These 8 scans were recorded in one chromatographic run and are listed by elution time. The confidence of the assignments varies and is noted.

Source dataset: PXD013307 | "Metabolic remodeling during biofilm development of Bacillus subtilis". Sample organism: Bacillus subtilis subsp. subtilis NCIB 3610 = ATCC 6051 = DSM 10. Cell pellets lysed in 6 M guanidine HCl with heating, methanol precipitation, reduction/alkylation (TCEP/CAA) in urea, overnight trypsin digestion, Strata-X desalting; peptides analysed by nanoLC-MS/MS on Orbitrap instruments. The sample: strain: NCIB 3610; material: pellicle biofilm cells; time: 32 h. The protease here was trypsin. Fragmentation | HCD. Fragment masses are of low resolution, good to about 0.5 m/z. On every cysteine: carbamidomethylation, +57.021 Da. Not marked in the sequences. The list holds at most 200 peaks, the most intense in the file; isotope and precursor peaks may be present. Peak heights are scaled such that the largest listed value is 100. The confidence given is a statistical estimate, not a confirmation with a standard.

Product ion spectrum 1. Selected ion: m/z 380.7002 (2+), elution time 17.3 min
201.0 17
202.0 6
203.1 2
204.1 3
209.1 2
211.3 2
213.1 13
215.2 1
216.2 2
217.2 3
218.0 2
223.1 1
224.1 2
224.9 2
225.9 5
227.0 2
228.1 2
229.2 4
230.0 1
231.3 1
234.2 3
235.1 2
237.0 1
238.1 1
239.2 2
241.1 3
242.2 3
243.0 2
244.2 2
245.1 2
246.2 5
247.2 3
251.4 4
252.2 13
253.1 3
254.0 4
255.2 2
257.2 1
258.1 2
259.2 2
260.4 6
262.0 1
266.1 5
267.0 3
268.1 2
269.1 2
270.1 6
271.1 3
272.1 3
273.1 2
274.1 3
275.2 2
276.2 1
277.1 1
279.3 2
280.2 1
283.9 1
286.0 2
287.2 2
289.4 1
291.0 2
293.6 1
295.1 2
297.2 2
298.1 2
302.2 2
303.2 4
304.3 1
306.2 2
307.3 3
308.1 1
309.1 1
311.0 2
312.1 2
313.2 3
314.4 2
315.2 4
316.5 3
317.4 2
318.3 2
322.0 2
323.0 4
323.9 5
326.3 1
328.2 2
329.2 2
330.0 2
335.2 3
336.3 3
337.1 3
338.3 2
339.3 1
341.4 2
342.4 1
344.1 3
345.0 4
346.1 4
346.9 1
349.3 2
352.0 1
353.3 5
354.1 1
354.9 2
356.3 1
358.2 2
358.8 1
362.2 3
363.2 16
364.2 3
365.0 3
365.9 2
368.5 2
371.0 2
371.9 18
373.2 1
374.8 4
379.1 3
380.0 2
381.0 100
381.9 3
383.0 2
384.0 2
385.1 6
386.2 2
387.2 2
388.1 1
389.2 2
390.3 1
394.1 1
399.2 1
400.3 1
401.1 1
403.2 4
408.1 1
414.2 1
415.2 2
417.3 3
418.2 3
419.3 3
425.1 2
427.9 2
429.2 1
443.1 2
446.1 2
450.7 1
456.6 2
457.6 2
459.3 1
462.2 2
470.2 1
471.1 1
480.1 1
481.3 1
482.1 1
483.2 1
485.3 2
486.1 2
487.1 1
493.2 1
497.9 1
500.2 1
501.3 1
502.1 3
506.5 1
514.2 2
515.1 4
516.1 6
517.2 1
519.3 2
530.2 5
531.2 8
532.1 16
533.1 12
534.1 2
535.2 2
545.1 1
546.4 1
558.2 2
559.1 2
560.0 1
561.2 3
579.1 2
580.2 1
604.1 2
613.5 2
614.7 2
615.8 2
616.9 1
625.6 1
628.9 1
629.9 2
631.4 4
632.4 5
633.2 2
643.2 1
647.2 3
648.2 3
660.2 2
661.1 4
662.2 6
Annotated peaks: nothing assigned
Matches: no reliable match
Neutral mass: 759.386 Da

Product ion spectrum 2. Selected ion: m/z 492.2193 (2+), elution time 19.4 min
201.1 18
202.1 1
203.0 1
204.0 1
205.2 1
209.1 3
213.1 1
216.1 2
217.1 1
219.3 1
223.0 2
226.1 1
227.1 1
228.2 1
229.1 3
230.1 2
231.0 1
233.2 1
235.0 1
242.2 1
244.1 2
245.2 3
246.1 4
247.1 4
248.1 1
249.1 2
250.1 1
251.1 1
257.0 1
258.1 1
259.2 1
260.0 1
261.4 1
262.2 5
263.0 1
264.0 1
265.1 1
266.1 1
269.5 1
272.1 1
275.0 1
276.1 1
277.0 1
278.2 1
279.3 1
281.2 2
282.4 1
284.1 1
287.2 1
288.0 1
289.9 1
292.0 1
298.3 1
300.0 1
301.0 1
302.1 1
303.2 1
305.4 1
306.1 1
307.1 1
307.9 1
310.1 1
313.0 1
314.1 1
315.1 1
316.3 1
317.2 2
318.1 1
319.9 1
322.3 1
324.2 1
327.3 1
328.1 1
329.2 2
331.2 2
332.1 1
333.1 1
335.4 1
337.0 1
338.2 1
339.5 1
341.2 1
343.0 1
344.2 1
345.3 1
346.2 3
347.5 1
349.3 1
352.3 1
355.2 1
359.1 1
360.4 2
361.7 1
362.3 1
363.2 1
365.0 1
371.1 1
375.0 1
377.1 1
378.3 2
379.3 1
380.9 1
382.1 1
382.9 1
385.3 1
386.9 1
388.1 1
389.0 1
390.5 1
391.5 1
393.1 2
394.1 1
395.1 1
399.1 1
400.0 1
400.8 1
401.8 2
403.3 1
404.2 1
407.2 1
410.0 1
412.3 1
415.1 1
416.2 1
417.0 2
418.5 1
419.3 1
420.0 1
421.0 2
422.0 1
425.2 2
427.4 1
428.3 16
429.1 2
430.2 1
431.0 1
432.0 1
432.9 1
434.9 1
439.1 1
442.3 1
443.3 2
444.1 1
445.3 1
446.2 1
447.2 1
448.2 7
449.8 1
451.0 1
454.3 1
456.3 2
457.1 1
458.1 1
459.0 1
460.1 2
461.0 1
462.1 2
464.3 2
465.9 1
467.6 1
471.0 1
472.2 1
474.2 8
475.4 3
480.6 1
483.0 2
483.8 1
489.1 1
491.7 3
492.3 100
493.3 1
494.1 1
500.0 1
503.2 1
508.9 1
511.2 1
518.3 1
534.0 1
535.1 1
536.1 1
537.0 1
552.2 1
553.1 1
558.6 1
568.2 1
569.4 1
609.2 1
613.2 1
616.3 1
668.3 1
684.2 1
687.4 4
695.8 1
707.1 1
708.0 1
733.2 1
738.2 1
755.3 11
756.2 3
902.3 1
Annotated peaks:
- 201.1: a2
- 229.1: b2
- 244.1: y2-H2O
- 245.2: y2-NH3
- 262.2: y2
- 378.3: y6 2+
- 425.2: y3
- 755.3: y6
- 756.2: y6 isotope
Matches: {"DISDQYDK": 0.70}
Neutral mass: 982.424 Da

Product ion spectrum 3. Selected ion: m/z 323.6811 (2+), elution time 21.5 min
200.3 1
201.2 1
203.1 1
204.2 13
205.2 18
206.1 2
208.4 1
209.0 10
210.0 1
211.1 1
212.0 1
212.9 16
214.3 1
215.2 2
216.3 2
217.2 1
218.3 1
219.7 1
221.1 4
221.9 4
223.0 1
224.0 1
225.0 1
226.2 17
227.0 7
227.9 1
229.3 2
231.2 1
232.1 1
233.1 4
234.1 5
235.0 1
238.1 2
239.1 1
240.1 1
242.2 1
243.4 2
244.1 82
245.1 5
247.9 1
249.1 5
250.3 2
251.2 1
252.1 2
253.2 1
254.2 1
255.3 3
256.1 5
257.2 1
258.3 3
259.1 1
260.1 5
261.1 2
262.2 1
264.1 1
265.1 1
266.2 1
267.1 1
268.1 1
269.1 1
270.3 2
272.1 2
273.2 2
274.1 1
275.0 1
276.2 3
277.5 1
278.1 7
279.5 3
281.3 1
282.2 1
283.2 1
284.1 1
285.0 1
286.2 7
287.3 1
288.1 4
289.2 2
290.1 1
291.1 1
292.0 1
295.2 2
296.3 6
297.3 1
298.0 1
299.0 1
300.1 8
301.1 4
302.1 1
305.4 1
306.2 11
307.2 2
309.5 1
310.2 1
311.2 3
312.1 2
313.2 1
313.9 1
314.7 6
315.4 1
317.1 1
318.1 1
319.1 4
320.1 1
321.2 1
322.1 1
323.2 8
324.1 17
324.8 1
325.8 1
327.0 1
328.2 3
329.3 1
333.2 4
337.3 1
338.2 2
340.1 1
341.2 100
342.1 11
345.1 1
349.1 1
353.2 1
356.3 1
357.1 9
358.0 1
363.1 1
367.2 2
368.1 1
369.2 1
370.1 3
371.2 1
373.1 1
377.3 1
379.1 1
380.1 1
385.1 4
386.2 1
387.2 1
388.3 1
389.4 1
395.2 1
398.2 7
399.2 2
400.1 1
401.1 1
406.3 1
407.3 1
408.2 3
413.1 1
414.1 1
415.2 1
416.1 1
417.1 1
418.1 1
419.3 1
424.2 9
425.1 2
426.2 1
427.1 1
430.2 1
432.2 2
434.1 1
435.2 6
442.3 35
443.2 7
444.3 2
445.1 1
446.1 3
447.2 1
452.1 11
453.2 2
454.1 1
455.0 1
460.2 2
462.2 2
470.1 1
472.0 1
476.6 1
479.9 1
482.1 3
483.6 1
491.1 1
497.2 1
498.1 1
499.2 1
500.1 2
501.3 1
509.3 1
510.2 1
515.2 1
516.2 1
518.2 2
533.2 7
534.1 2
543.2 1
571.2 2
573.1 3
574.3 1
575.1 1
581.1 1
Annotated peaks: nothing assigned
Matches: no peptide assigned
Neutral mass: 645.348 Da

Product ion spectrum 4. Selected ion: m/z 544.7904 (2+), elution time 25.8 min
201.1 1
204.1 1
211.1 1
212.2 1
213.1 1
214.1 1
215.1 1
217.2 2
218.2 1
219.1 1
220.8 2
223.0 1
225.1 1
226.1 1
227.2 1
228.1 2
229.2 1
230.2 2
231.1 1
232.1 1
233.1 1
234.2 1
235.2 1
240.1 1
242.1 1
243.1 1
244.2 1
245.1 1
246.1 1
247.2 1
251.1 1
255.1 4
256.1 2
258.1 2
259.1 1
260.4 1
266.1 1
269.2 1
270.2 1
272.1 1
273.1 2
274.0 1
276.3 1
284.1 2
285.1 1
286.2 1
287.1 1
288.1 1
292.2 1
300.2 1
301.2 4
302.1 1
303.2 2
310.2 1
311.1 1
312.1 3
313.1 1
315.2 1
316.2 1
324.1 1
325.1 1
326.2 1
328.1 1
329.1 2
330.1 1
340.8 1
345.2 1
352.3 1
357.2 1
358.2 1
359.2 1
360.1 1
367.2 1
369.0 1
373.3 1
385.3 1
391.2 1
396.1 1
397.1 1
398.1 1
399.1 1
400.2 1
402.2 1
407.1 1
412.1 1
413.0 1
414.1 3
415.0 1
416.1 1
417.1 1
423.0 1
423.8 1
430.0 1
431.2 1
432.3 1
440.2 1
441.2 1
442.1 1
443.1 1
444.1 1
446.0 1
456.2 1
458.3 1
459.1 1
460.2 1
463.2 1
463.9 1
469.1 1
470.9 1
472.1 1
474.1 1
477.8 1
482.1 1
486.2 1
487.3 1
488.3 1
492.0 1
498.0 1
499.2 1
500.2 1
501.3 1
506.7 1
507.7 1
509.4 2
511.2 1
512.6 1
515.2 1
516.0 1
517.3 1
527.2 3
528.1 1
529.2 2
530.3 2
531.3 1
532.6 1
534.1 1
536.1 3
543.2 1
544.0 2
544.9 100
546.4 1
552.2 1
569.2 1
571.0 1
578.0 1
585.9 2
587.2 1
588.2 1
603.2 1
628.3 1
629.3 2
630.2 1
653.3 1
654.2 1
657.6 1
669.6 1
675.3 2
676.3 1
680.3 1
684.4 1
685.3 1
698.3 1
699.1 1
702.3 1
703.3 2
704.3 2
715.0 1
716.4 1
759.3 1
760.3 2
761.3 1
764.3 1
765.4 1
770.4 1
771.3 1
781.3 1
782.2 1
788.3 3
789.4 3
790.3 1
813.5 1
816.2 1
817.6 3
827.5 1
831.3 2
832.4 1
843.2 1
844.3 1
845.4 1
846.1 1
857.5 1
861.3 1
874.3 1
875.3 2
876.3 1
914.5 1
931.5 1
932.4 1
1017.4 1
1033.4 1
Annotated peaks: nothing assigned
Matches: no peptide assigned
Neutral mass: 1087.566 Da

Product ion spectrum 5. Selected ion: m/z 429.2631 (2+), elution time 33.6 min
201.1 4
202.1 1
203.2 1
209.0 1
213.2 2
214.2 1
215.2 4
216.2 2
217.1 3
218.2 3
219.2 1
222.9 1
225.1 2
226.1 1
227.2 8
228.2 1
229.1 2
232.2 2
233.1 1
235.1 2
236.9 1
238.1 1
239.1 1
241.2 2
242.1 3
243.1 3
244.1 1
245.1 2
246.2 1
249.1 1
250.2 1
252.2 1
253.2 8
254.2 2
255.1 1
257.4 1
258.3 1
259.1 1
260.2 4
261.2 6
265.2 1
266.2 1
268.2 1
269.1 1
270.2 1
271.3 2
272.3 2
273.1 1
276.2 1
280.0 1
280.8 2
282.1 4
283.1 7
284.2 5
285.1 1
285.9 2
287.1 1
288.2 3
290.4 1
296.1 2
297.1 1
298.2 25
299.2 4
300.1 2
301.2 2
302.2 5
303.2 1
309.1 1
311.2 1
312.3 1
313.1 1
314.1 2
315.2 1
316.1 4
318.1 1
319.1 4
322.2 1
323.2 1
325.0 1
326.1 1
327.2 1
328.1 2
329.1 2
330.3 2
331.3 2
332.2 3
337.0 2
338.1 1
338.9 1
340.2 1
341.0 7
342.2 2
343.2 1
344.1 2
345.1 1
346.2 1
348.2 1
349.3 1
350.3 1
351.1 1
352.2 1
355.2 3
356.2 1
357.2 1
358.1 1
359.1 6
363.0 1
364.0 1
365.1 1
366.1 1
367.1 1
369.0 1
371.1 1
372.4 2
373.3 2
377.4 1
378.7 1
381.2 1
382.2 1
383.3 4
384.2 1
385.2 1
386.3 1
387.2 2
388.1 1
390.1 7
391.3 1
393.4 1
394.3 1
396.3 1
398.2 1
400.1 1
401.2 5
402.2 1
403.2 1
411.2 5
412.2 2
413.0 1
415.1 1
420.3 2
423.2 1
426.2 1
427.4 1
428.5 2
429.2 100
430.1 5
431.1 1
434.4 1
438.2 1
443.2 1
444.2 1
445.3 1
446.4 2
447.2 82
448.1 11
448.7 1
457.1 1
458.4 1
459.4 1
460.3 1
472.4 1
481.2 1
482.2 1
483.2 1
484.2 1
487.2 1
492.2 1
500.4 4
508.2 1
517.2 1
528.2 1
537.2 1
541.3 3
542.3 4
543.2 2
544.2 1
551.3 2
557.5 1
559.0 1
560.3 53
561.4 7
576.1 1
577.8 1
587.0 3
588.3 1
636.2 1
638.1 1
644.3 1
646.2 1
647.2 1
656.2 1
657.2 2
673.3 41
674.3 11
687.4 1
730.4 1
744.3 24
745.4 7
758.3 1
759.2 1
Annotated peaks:
- 298.2: b3
- 319.1: y3
- 390.1: y4
- 391.3: y4 isotope
- 411.2: b4
- 447.2: y5
- 448.1: y5 isotope
- 542.3: y6-H2O
- 560.3: y6
- 561.4: y6 isotope
- 673.3: y7
- 674.3: y7 isotope
- 744.3: y8
- 745.4: y8 isotope
Matches: {"IALLGASGR": 0.95}
Share of listed intensity explained: 41%
Neutral mass: 856.512 Da

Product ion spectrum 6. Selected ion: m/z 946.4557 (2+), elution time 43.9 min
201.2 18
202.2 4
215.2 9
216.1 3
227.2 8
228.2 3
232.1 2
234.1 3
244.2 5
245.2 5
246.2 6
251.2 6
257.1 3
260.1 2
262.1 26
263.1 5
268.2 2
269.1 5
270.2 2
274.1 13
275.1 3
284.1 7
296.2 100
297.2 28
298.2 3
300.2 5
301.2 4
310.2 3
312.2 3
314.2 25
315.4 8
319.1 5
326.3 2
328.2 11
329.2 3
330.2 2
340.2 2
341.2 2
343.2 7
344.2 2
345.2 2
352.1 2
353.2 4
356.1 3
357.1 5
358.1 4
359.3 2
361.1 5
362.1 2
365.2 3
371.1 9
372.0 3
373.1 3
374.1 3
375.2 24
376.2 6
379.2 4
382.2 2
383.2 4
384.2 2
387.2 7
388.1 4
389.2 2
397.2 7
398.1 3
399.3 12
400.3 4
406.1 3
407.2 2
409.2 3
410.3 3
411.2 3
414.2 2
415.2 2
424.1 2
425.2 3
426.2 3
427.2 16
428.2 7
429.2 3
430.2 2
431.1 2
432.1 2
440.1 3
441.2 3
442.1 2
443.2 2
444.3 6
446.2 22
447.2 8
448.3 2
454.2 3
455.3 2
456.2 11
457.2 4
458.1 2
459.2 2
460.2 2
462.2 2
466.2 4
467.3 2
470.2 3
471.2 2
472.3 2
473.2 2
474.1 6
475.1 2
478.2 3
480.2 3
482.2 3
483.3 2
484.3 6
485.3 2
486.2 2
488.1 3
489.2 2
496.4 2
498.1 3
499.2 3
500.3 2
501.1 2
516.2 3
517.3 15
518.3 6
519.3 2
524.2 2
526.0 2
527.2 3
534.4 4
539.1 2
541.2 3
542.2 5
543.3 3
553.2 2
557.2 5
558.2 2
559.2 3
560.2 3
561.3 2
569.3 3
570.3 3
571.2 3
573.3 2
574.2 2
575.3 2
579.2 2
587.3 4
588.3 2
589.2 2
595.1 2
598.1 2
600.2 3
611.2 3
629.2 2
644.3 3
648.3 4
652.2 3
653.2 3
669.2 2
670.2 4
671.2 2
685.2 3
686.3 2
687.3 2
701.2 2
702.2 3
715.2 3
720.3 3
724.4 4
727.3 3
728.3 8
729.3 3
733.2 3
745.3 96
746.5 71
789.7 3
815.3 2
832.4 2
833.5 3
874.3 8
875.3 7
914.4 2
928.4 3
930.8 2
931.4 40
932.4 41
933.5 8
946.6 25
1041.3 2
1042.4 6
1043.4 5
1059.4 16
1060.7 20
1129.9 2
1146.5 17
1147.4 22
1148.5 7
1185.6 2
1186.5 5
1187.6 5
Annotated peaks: nothing assigned
Matches: none found
Neutral mass: 1890.897 Da

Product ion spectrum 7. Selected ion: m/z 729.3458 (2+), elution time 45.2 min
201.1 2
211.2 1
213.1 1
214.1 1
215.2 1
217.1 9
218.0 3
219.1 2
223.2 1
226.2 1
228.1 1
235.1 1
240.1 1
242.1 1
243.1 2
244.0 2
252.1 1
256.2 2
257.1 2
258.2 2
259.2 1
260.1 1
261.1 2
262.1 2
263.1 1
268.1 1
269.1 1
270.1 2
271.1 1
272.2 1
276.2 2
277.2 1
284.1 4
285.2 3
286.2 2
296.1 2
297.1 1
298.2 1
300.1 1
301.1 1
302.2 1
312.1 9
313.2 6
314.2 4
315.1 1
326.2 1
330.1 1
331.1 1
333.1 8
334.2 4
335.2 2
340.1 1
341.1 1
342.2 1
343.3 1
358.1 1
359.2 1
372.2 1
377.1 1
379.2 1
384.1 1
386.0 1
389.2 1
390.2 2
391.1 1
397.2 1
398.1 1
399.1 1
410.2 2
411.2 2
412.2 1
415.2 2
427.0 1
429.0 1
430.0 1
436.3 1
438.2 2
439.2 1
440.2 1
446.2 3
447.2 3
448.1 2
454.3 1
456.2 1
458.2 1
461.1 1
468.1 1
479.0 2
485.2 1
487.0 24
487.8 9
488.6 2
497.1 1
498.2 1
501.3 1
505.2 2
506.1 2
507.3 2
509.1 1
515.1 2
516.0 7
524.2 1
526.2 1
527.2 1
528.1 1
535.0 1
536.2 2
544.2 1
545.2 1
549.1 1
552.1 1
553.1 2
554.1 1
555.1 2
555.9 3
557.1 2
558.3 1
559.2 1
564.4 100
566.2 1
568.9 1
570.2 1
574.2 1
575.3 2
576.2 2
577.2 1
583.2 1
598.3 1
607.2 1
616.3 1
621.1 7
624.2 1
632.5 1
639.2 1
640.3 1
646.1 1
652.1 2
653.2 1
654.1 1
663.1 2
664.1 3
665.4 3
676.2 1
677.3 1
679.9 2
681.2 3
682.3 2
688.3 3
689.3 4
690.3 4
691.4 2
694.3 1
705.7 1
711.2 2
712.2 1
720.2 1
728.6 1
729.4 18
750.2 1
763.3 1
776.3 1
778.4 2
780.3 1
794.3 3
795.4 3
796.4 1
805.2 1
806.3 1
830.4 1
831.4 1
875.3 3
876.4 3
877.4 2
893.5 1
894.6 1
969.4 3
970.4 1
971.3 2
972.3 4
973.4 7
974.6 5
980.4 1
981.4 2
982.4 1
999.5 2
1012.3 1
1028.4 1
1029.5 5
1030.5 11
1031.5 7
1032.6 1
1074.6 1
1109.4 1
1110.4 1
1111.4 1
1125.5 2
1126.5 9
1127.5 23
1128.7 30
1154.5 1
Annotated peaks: nothing assigned
Matches: no peptide assigned
Neutral mass: 1456.677 Da

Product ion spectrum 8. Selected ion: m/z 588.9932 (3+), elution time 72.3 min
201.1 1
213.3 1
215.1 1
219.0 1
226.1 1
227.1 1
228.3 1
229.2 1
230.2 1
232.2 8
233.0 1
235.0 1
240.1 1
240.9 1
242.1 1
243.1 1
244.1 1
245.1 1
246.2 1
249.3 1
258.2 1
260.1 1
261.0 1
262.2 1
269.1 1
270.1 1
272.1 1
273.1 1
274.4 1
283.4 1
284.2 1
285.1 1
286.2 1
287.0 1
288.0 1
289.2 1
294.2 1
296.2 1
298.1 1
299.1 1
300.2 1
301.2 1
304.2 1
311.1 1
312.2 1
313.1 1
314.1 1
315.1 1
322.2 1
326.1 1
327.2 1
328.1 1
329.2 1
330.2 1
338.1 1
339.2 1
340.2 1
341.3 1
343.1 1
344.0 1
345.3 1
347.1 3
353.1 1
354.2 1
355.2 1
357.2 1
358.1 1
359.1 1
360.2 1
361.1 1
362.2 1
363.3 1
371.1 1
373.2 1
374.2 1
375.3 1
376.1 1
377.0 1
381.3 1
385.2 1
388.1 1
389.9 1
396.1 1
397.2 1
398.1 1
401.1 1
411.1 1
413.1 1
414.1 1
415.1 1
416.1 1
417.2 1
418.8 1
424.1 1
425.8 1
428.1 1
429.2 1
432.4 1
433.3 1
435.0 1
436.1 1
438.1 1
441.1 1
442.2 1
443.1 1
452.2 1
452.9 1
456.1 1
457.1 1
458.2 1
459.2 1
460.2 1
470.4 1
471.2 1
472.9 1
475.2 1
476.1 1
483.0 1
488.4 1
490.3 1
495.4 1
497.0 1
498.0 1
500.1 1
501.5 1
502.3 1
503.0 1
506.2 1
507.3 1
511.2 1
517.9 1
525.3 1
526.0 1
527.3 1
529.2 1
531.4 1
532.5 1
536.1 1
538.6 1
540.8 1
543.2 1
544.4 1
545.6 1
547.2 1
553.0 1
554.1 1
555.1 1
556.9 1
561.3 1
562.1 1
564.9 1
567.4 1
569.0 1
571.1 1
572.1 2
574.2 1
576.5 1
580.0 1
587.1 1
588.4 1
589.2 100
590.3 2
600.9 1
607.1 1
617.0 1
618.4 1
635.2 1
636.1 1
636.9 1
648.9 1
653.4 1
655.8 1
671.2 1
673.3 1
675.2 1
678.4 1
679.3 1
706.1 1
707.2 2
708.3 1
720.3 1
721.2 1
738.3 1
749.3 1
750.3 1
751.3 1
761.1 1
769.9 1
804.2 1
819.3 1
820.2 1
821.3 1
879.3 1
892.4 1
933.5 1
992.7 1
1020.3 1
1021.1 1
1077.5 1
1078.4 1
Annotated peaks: nothing assigned
Matches: unidentified
Neutral mass: 1763.958 Da